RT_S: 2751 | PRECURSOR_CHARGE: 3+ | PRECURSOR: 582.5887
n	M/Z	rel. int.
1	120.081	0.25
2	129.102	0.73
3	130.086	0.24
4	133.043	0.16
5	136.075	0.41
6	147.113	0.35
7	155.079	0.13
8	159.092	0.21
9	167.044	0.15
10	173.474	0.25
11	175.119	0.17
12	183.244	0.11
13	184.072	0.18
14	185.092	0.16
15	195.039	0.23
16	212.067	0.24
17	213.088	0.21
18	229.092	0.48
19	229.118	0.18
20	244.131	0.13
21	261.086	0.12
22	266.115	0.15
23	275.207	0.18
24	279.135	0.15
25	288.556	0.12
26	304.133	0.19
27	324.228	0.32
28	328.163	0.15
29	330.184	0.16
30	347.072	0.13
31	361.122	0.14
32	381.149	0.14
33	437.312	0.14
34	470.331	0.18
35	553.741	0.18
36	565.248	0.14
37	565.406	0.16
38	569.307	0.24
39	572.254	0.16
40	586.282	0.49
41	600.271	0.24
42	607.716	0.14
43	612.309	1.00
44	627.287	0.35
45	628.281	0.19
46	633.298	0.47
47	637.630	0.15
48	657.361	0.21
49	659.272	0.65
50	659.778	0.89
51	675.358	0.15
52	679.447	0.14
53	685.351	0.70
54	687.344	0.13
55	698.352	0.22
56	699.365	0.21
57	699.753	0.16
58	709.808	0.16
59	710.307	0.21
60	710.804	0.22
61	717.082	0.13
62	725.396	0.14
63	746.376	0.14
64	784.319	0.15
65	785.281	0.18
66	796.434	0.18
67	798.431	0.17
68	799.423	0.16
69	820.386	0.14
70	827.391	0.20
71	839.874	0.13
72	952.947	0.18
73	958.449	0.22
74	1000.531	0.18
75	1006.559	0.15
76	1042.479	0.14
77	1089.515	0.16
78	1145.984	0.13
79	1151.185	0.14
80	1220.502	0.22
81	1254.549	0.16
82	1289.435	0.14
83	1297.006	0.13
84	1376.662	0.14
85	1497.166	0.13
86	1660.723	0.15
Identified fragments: 659.778 y10(2+) isotope | 129.102 y1-H2O | 659.272 y10(2+) | 229.092 b2 | 136.075 immonium Y | 147.113 y1 | 130.086 y1-NH3 | 569.307 y4 | 212.067 b2-NH3 | 710.804 y11(2+) 2nd isotope | 958.449 y7 | 1220.502 y9 | 698.352 y5 | 710.307 y11(2+) isotope | 827.391 y6 | 275.207 y2 | 709.808 y11(2+) | 328.163 b3
Candidates, best first: {"NNVTPDM[+15.9949]MEEMYKK": 0.75, "NNVTPDMM[+15.9949]EEMYKK": 0.20}
The peaks do not settle the modification site.
Source protein: Large ribosomal subunit protein uL18 (Rpl5, P47962) | Protein's organism: Mus musculus

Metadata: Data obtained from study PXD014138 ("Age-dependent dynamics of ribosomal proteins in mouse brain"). The sample derives from Mus musculus. Ribosome-enriched fractions briefly run into 1D SDS gel, reduced (DTT), alkylated (iodoacetamide), in-gel trypsin digested; nano-LC on 500 mm x 75 µm C18 column (Ultimate 3000) with Orbitrap Fusion, DDA and DIA acquisition. Recorded for this sample: strain: CD-1 IGS. The digesting enzyme was trypsin. Mass spectrometer used: Orbitrap Fusion.